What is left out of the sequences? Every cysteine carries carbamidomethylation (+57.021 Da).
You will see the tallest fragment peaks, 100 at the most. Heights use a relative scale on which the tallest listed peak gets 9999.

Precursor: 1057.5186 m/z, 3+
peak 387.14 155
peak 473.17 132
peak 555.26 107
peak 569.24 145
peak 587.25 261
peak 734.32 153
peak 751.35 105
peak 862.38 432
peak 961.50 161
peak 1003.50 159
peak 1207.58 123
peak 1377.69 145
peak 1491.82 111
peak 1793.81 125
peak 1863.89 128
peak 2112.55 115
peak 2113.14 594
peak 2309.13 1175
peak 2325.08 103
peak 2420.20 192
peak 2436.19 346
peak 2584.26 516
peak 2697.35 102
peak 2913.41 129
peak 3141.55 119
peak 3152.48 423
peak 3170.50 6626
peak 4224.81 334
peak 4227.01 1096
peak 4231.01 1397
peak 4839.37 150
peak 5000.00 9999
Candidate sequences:
#1 CPESLFQPSFLGMEVAGIHETTFNSIMK (confidence 0.90)
Theoretical neutral mass: 3169.4923 Da | Matched intensity: 39% | Bond coverage: 8 of 27 | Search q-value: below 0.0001 | Observed mass: 3169.534 Da | Order not shown by the fragments: C1-P2, P8-A16, G17-I18, H19-K28
Fragment ions: 1207.58 y10, 1377.69 y12, 2309.13 y21, 2584.26 y23, 2697.35 y24, 2913.41 y26, 387.14 b3, 587.25 b5, 734.32 b6, 862.38 b7, 1793.81 b16, 569.24 b5-H2O, 3170.50 precursor

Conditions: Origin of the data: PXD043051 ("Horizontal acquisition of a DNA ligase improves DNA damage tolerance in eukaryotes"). The sample originates from Adineta vaga. Conditions of this sample: material: whole animal soluble protein extract. Protease: trypsin. The mass spectrometer used for acquisition was timsTOF Pro.